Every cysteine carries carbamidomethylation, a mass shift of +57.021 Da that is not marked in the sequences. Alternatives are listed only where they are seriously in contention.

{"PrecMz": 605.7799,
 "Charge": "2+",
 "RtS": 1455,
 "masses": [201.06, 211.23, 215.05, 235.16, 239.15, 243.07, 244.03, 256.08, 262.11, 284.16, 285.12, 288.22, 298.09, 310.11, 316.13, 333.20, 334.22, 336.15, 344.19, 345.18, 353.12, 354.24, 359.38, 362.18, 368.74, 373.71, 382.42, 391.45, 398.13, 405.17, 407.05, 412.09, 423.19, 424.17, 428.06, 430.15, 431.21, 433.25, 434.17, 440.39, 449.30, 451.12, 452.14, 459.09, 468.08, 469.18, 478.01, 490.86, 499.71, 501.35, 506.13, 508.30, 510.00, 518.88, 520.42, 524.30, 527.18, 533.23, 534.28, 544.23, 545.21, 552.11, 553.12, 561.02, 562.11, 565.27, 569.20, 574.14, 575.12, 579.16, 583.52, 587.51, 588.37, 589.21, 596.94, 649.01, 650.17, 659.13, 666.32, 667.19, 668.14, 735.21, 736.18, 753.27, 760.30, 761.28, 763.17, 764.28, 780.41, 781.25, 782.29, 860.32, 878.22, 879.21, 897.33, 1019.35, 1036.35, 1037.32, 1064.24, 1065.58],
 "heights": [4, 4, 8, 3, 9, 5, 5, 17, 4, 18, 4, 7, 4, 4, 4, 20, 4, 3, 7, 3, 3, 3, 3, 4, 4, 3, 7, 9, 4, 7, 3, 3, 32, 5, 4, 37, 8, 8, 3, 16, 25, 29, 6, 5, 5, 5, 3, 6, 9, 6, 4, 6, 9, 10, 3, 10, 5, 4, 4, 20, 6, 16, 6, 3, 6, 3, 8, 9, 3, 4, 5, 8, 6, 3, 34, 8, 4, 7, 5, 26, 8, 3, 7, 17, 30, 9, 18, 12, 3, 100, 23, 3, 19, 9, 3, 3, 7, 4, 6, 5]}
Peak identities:
333.20 → y2 +WK
430.15 → y3 +P
544.23 → y4 +N
760.30 → y6 +TD
897.33 → y7 +H
449.30 → y7(2+)
499.71 → y8(2+) +T
451.12 → b4
552.11 → b5 +T
667.19 → b6 +D
781.25 → b7 +N
878.22 → b8 +P
316.13 → y2-NH3
527.18 → y4-NH3
763.17 → b7-H2O
860.32 → b8-H2O
423.19 → a4
753.27 → a7
596.94 → prec-H2O(2+)
431.21 → y3 isotope
452.14 → b4 isotope
545.21 → y4 isotope
553.12 → b5 isotope
668.14 → b6 isotope
761.28 → y6 isotope
782.29 → b7 isotope
879.21 → b8 isotope
Top hit: [Gln->pyro-Glu]-QTTHTDNPWK
Confidence: 99%
Formula: C53H75N15O18 | Precursor error: +3.1 ppm | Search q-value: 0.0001 | Neutral mass: 1209.545 Da | Residues the ladder does not order: Q1-T2, W9-K10

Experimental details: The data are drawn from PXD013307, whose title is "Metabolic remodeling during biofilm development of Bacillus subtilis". Derived from Bacillus subtilis subsp. subtilis NCIB 3610 = ATCC 6051 = DSM 10. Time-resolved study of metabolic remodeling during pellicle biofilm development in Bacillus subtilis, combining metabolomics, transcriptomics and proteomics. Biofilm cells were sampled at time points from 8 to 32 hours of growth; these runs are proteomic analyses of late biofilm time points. The sample: strain: NCIB 3610; material: pellicle biofilm cells; time: 32 h. The proteins underwent trypsin digestion. These are HCD spectra. Fragment m/z values are accurate only to about 0.5.